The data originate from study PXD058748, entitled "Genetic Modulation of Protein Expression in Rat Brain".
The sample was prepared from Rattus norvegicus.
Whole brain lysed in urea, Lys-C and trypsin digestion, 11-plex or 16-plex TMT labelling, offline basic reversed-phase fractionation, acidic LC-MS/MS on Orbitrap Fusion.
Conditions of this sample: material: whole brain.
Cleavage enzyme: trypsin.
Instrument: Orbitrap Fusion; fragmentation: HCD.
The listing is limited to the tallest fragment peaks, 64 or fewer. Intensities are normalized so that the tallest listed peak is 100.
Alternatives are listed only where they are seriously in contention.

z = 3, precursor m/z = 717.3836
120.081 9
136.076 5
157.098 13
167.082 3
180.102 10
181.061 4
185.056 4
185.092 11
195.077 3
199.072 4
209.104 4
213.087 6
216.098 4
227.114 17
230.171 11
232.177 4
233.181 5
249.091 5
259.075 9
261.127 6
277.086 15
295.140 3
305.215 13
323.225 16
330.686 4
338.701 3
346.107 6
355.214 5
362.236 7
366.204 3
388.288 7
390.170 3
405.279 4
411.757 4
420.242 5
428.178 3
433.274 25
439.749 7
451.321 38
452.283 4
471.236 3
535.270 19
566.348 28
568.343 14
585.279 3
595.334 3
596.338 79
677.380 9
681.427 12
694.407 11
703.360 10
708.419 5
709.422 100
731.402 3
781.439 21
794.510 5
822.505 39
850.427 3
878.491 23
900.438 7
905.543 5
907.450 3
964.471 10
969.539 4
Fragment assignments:
- immonium Y, 136.08
- int. SP-CO, 157.10
- int. SP-H2O, 167.08
- int. SP, 185.09
- int. SQ, 216.10
- int. M[Oxidation]E-CO, 249.09
- int. M[Oxidation]E-H2O, 259.08
- int. LM[Oxidation], 261.13
- int. M[Oxidation]E, 277.09
- intact tag, 305.22
- y3-H2O++, 338.70
- b1+, 362.24
- int. LM[Oxidation]E, 390.17
- a2+, 405.28
- int. PSQD, 428.18
- b2+, 433.27
- y5++, 439.75
- y1+, 451.32
- y2+, 566.35
- a3+, 568.34
- b3+, 596.34
- y3-NH3+, 677.38
- a4+, 681.43
- y3+, 694.41
- b4+, 709.42
- y4+, 781.44
- a5+, 794.51
- b5+, 822.51
- y12-H2O++, 850.43
- y5+, 878.49
- b6-CH4SO+, 905.54
- b6+, 969.54
Candidates:
1. [TMTpro]-GAYLLM[Oxidation]ESSPSQDK[TMTpro], probability 99%
Precursor mass error: +3.1 ppm
Matched intensity: 72%
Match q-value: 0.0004
From protein: Monoglyceride lipase (Mgll, Q8R431)
Neutral mass: 2149.129 Da
Residues the ladder does not order: E7-S9